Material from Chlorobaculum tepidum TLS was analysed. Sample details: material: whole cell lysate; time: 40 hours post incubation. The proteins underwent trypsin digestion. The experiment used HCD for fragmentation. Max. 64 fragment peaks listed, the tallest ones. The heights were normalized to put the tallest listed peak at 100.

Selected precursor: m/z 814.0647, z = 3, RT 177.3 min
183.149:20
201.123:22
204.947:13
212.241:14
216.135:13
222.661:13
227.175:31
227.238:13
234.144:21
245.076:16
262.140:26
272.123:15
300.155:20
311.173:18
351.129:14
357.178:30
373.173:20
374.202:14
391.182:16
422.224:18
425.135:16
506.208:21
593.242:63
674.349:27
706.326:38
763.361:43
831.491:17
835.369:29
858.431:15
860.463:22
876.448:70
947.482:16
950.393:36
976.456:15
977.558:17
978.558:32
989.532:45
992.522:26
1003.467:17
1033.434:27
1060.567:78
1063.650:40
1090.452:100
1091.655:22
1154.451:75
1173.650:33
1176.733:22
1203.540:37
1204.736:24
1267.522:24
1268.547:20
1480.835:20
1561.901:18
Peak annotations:
262.140	y2 +DK
391.182	y3 +E
506.208	y4 +D
593.242	y5 +S
706.326	y6 +L
835.369	y7 +E
950.393	y8 +D
1154.451	y10 +GM(ox)
763.361	b6
876.448	b7 +I
989.532	b8 +I
1060.567	b9 +A
1173.650	b10 +I
373.173	y3-H2O
1033.434	y9-CH4SO
1090.452	y10-CH4SO
1203.540	y11-CH4SO
858.431	b7-H2O
201.123	internal LS
227.175	internal II
245.076	internal DE
357.178	internal DLQ
Likeliest peptide: YKDLQDIIAILGM(ox)DELSDEDK, probability 0.99
Calculated mass: 2439.1727 Da; Precursor mass error: -0.2 ppm; Bonds covered: 13 of 20; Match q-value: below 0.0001; Species: Chlorobaculum tepidum; Order taken from the database: Y1-D6, G12-M13, D20-K21